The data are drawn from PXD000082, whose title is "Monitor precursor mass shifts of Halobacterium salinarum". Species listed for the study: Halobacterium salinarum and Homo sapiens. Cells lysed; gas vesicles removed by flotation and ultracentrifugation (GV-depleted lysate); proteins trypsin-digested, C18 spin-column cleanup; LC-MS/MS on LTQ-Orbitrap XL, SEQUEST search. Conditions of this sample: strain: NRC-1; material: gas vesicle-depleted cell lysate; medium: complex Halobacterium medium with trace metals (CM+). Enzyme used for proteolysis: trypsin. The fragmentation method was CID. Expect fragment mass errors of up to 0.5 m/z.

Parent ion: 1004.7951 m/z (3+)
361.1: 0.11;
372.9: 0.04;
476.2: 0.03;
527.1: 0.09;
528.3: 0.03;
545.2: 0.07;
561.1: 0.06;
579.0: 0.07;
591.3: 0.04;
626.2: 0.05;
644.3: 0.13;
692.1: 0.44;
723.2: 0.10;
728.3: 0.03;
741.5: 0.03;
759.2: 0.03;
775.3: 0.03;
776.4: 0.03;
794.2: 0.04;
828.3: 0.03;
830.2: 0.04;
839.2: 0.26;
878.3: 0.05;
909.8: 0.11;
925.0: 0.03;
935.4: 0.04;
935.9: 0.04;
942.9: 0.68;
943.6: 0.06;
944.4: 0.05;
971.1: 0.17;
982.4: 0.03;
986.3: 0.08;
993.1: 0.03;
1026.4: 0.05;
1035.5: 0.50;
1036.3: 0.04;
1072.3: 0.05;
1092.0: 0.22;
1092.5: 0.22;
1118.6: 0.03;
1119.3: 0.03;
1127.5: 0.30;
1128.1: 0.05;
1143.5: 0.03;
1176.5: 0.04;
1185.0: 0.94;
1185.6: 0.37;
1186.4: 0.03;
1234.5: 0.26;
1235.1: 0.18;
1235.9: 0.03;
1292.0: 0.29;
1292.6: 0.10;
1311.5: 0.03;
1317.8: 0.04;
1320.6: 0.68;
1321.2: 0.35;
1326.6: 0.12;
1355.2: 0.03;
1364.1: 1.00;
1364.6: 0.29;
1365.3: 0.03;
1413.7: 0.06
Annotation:
1364.1: y25²⁺
1185.0: y21²⁺
1320.6: y24²⁺
942.9: y26³⁺
1035.5: y18²⁺
1127.5: y20²⁺
1292.0: y23²⁺
1234.5: y22²⁺
1092.5: y19²⁺
971.1: y17²⁺
644.3: b7
1326.6: b26²⁺
909.8: y25³⁺
361.1: y2
527.1: b6-H2O
545.2: b6
1413.7: y26²⁺
1072.3: b11
830.2: b9
591.3: y4
759.2: b8
775.3: y6
1143.5: b12
476.2: y3
First choice: ADVSGDVDALEADVAELSEHVDAIDDWR - 0.99
Modifications: none
Molecular formula: C127H194N34O51
Calculated monoisotopic mass: 3011.3632 Da
Intensity explained: 63%
Bond coverage: 15 of 27
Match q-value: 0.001
Protein match: Probable coiled coil protein (VNG_0849C, Q9HR60)
Location: 413-440
Protein's organism: Halobacterium salinarum
Observed mass: 3011.363 Da
Cleavage: one end was not made by the enzyme
Residues whose order the peaks leave open: A1-D2, D13-D22, A23-I24, W27-R28